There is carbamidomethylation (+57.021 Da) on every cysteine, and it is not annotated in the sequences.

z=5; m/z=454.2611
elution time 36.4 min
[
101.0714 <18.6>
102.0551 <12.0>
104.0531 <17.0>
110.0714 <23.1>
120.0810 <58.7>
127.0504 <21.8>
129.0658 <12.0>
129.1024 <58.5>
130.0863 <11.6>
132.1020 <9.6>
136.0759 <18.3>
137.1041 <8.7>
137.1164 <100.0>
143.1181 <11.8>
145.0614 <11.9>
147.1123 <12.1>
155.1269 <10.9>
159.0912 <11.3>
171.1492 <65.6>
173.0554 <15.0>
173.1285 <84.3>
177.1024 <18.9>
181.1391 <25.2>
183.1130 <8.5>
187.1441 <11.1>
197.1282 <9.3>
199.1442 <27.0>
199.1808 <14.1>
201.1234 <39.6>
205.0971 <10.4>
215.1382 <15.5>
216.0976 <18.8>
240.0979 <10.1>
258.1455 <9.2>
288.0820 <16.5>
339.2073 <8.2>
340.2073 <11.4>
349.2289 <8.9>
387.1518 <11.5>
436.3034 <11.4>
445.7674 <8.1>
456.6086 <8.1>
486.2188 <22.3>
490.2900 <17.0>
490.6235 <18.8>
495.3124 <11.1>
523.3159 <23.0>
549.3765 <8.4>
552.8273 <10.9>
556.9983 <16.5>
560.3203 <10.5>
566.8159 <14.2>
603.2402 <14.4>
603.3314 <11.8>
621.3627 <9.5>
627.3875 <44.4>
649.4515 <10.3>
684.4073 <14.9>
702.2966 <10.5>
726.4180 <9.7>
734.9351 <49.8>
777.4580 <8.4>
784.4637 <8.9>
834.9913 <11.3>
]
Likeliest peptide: VVGDDLTVTNPKRIAKAVNEK (prob. 0.90)
Chemical formula: C98H171N29O32 | Mass error: +2.0 ppm | Share of listed intensity explained: 37% | Bonds covered: 8 of 20 | From protein: Alpha-enolase (ENO1, P06733) | Protein positions: 315-335 | Observed mass: 2266.269 Da | Residues the ladder does not order: G3-D5, P11-E20
Labelled peaks: y1+ = 147.11 | y11++ = 627.39 | y12++ = 684.41 | y12+++ = 456.61 | y13++ = 734.94 | y13+++ = 490.29 | y14++ = 784.46 | y14+++ = 523.32 | y15++ = 834.99 | y15+++ = 557.00 | b2+ = 199.14 | b5+ = 486.22 | y1-H2O+ = 129.10 | y1-NH3+ = 130.09 | y2-H2O+ = 258.15 | y13-NH3++ = 726.42 | a2+ = 171.15 | internal GDD = 288.08 | internal VGDD = 387.15 | imm(E) = 102.06 | y13+++ isotope = 490.62

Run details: Sample origin: Homo sapiens. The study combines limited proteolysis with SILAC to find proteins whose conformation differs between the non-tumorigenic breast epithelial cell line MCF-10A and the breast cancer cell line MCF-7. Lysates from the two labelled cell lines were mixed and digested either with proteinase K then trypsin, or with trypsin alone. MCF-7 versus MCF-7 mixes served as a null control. Experimental condition: strain: MCF-7; material: cell lysate; method: SILAC, Q Exactive; silac pair: MCF-7 vs MCF-7 control. Dissociation method: HCD.